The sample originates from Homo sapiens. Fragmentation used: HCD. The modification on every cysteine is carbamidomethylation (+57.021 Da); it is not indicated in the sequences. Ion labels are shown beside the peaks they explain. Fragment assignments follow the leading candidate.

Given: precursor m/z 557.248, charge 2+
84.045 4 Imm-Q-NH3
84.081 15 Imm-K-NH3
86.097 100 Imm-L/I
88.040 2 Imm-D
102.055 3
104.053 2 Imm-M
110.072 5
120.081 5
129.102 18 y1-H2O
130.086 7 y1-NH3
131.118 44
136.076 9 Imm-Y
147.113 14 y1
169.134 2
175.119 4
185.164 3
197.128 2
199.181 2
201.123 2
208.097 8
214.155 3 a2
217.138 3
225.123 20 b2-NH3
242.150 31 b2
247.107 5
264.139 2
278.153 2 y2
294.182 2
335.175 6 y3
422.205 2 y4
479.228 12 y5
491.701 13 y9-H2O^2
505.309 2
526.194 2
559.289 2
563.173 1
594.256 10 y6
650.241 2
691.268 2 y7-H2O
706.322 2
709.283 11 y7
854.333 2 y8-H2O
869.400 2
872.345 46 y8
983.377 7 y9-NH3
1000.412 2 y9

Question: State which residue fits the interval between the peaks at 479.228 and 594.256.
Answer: The observed gap, 115.028, agrees with the residue mass of aspartate (D), 115.027.

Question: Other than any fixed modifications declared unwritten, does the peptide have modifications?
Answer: No, none to report.

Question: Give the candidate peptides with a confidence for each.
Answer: LQYDDGSGMK
Estimated probability: 99%